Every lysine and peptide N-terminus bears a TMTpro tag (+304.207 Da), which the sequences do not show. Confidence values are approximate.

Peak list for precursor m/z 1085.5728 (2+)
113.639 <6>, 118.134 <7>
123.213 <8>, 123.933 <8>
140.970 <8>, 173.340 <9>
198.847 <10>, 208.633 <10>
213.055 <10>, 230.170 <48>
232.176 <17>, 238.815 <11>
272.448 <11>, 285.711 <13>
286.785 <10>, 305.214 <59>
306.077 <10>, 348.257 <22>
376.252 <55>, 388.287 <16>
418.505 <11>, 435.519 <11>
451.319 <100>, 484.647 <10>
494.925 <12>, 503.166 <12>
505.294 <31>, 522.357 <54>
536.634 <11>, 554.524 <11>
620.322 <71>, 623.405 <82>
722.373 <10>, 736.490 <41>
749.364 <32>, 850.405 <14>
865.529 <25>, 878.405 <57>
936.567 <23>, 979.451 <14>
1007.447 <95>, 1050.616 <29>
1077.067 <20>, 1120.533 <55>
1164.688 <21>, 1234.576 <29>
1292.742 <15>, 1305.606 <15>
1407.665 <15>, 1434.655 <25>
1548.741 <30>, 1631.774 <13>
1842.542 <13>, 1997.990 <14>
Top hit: AEDEEEINAELTAK
Conf.: 99%
Elemental formula: C80[13C]14H154N18[15N]4O35 | Explained intensity: 71% | Bond coverage: 13 of 13 | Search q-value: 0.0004 | Observed mass: 2169.131 Da
Peak labels: 451.32 y1; 1007.45 b6; 623.41 y3; 620.32 b3; 305.21 cleaved tag; 878.41 b5; 376.25 b1; 1120.53 b7; 522.36 y2; 736.49 y4; 749.36 b4; 505.29 b2; 1234.58 b8; 1050.62 y7; 865.53 y5; 1434.66 b10; 936.57 y6; 348.26 a1; 1077.07 precursor-NH3++; 1292.74 y9; 1305.61 b9; 850.41 a5; 979.45 a6; 1631.77 b12-NH3

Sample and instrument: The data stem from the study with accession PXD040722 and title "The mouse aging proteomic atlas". Species: Mus musculus. Digested with trypsin. MS/MS acquired on Orbitrap Fusion Lumos.